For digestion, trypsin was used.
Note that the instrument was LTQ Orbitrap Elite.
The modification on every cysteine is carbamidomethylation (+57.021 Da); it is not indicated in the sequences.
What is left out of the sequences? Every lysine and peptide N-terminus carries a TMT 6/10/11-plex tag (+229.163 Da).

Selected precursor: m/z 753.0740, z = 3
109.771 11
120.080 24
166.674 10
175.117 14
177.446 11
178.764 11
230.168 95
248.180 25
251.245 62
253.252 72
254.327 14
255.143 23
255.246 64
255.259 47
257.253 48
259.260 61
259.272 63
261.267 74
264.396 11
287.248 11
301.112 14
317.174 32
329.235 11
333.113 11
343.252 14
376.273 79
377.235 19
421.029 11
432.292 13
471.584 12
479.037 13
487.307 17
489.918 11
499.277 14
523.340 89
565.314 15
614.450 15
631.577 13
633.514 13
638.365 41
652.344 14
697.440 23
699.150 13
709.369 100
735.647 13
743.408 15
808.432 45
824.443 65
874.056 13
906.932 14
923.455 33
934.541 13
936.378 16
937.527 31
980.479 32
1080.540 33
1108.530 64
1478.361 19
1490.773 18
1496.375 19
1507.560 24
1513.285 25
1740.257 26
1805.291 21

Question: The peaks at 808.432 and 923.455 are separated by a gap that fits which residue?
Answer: Delta = 115.023; match: aspartate (D) (residue mass 115.027).

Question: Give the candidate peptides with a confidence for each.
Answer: FSTSGVDGQVIIWDFK
How sure: very strong, 99%

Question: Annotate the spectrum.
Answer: immonium F 120.080; intact tag 230.168; int DGQ 301.112; y1 376.273; b1 377.235; y2 523.340; b3 565.314; y3 638.365; b4 652.344; b5 709.369; b6 808.432; y4 824.443; b7 923.455; y5 937.527; b8 980.479; a9 1080.540; b9 1108.530

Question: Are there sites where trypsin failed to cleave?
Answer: The peptide contains none.